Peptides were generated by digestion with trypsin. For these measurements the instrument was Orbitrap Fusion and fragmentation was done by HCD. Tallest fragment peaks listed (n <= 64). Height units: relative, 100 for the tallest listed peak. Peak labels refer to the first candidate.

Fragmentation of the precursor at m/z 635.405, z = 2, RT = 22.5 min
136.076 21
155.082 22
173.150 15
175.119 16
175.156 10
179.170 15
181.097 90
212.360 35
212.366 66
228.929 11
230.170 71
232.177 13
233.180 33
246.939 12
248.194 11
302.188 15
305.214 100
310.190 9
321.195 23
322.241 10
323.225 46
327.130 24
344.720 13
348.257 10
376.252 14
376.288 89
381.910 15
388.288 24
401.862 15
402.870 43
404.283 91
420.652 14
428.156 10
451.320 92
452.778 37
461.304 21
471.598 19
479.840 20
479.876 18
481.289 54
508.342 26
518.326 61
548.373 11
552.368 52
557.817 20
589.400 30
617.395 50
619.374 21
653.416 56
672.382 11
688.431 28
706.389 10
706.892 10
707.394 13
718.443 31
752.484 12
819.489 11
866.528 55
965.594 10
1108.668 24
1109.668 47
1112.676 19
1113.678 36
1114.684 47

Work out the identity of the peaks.
y1 (451.320); y2 (552.368); y3 (653.416); y4 (752.484); y6 (866.528); b1 (404.283); b2 (461.304); b3 (518.326); b4 (617.395); b5 (718.443); b6 (819.489); a1 (376.288); a4 (589.400); cleaved tag (305.214)

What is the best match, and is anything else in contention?
[+304.2071]-VGGVTTK[+304.2071] (99%)

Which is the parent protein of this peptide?
Eapp protein (Eapp, A0A8I6ADN6), residues 93 to 99.